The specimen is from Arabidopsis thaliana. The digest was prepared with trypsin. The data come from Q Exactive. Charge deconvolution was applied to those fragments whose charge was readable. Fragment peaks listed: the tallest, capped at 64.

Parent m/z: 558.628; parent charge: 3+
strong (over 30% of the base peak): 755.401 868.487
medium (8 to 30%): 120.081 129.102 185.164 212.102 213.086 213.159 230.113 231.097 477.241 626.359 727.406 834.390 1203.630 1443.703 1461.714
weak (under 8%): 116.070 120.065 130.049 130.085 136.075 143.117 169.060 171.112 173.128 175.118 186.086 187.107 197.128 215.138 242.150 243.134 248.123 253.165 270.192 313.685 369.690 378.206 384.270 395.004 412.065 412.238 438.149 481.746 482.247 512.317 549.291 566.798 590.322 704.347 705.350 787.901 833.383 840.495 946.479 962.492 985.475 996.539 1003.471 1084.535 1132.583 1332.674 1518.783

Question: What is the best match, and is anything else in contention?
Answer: VLEEAGLKEDIGSASR [99%]

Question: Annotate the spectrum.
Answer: [(175.118, "y1"), (185.164, "a2"), (213.159, "b2"), (242.150, "int AGL"), (477.241, "y5"), (481.746, "y9 2+"), (482.247, "y9 2+ M+1"), (566.798, "y11 2+"), (590.322, "y6"), (705.350, "y7"), (787.901, "y15 2+"), (834.390, "y8"), (962.492, "y9"), (1084.535, "b10"), (1132.583, "y11"), (1203.630, "y12"), (1332.674, "y13"), (1443.703, "y14-H2O"), (1461.714, "y14")]

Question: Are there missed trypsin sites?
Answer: 1 missed, following K8.

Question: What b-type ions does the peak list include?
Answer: b2 and b10.

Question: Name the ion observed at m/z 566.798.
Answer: Ion y11 2+ is the peak at m/z 566.798: the last 11 residues (GLKEDIGSASR), charge 2+.